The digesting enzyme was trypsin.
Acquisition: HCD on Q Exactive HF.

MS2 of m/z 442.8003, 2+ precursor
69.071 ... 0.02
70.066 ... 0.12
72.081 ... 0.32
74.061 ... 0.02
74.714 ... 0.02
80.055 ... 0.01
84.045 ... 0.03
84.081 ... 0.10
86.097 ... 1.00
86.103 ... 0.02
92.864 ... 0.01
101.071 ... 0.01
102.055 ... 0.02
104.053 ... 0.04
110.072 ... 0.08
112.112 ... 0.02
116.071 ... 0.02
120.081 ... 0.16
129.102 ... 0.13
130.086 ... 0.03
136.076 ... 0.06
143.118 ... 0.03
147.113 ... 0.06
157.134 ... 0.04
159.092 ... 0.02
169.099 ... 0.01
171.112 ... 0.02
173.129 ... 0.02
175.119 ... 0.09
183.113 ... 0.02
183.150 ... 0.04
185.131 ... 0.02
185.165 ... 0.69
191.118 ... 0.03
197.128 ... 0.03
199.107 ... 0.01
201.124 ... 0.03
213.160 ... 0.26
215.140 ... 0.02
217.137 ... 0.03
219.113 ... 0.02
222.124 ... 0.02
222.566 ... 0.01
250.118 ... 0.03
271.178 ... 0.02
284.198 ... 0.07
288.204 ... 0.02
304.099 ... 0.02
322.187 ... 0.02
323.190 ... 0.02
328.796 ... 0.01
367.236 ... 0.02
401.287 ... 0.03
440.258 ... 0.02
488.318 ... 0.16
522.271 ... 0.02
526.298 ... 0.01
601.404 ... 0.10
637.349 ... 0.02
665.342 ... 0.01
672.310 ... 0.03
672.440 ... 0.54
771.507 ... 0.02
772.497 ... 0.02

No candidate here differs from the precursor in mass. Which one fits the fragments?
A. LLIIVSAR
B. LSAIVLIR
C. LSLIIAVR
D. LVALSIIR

Final answer: D, LVALSIIR. Looking at matched b and y ions, we get 2 for A, 5 for B, 3 for C and 9 for D.

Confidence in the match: very strong, 99%
Assignments:
86.097  imm(L/I)
185.165  a2+
672.440  y6+
72.081  imm(V)
213.160  b2+
488.318  y4+
601.404  y5+
175.119  y1+
284.198  b3+
143.118  int(VA-CO)
201.124  int(LS)
401.287  y3+
171.112  int(VA)
771.507  y7+
271.178  y2-NH3+
173.129  int(LS-CO)
183.113  int(LS-H2O)
288.204  y2+